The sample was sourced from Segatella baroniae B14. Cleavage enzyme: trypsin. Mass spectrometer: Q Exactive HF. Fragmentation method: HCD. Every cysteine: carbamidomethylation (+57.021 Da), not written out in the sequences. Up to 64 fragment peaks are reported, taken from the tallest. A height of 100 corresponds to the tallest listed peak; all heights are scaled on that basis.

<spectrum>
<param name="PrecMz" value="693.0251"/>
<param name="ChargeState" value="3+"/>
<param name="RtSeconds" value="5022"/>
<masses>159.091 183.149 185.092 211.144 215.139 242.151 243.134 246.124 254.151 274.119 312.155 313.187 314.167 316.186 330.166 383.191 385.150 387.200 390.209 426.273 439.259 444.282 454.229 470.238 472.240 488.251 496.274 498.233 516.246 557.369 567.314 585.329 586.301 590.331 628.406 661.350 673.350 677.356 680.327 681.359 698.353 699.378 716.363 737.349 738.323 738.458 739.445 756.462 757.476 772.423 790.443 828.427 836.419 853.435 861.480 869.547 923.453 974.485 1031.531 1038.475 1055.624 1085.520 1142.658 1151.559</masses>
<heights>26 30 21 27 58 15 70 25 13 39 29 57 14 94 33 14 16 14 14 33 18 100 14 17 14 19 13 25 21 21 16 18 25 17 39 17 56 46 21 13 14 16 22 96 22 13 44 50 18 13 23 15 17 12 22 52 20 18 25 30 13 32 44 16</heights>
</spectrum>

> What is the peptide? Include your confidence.
ASIEALMPIIDSVGGM(+15.99)DTIK
Probability: 0.99
Other candidates: -

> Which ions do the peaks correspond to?
737.349 (y(7)), 673.350 (y(7)-64), 1038.475 (y(10)), 312.155 (y(5)^2+), 716.363 (b(7)), 680.327 (y(6)), 923.453 (y(9)), 585.329 (b(6)), 836.419 (y(8)), 1151.559 (y(11)), 567.314 (b(6)-18), 454.229 (b(5)-18), 383.191 (b(4)-18), 472.240 (b(5)), 698.353 (b(7)-18), 681.359 (y(13)^2+), 254.151 (b(3)-18), 772.423 (y(8)-64)
Further peaks fit a co-eluting peptide: IESWLQAIKPSL [z=2] - 243.134 (b(2)), 316.186 (y(3)), 330.166 (b(3)), 444.282 (y(4)), 516.246 (b(4)), 557.369 (y(5)), 628.406 (y(6)), 756.462 (y(7)), 828.427 (b(7)), 869.547 (y(8)), 1055.624 (y(9)), 1142.658 (y(10))